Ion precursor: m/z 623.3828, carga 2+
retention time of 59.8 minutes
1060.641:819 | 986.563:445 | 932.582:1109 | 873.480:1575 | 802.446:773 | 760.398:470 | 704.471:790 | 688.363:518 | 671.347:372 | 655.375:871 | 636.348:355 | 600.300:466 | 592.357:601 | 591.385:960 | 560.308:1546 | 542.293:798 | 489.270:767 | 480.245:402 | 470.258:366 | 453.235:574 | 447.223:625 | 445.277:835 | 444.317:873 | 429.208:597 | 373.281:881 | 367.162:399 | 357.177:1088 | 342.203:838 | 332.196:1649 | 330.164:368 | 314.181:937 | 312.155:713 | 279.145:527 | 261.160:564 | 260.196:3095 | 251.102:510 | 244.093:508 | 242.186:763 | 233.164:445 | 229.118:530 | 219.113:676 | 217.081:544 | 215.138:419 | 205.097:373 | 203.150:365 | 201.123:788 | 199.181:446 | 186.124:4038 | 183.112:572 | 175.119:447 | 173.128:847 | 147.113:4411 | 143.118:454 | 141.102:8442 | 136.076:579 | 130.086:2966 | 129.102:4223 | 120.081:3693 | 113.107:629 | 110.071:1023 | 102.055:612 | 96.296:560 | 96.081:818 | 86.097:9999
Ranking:
1. K(+57.02)QDIIFAILK: possible
2. (+57.02)-KQDIIFAILK: unlikely
The peaks do not settle the modification site.
Species: Escherichia coli
Matched peaks (first sequence): 86.097 [imm(L/I)], 120.081 [imm(F)], 129.102 [y(1)-H2O], 130.086 [y(1)-NH3], 147.113 [y(1)], 201.123 [internal DI-CO], 219.113 [internal FA], 229.118 [internal DI], 233.164 [internal IF-CO], 242.186 [y(2)-H2O], 244.093 [internal QD], 260.196 [y(2)], 261.160 [internal IF], 314.181 [b(2)], 332.196 [internal IFA], 342.203 [internal DII], 357.177 [internal QDI], 373.281 [y(3)], 429.208 [b(3)], 444.317 [y(4)], 445.277 [internal IIFA], 470.258 [internal QDII], 489.270 [internal DIIF], 542.293 [b(4)], 591.385 [y(5)], 655.375 [b(5)], 704.471 [y(6)], 802.446 [b(6)], 873.480 [b(7)], 932.582 [y(8)], 986.563 [b(8)], 1060.641 [y(9)]

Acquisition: Taxonomy: Escherichia coli. The protease used was trypsin. For these measurements the instrument was Q Exactive and fragmentation was done by HCD.